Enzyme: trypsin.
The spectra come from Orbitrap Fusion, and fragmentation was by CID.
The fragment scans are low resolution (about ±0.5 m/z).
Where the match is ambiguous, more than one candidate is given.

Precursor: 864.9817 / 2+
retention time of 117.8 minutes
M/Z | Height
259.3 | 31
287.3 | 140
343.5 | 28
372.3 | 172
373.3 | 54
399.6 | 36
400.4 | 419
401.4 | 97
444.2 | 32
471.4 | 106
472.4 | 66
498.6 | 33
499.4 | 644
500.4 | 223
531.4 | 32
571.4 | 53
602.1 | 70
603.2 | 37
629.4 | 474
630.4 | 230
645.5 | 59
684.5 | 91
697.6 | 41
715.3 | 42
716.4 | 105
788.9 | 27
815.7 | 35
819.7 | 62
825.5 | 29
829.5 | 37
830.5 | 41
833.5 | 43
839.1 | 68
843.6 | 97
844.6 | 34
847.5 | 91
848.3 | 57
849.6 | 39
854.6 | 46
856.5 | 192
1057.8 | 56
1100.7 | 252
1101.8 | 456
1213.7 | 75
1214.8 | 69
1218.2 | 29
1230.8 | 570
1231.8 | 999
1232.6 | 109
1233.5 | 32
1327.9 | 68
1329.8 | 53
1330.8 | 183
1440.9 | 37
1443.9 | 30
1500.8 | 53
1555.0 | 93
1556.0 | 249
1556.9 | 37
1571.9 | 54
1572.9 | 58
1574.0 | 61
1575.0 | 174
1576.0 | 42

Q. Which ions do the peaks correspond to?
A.
y5	629.4
y10	1230.8
y11 +V	1329.8
b1 +(tmt)-G	287.3
b2 +L	400.4
b3 +V	499.4
b5 +PT	697.6
b8 +C(cam)QD	1100.7
b12	1555.0
y7-H2O	854.6
a1	259.3
a2	372.3
a3	471.4
a6	829.5
b2 M+1	401.4
b3 M+1	500.4
y5 M+1	630.4

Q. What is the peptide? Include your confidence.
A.
1. (tmt)-GLVPTC(cam)QDLLLDR | very high, 99%

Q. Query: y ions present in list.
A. y5, y10 and y11.

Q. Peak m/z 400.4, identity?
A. m/z 400.4 corresponds to b2, i.e. the first 2 residues (GL), charge 1+.

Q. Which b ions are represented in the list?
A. b1, b2, b3, b5, b8 and b12.

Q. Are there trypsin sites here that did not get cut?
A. No.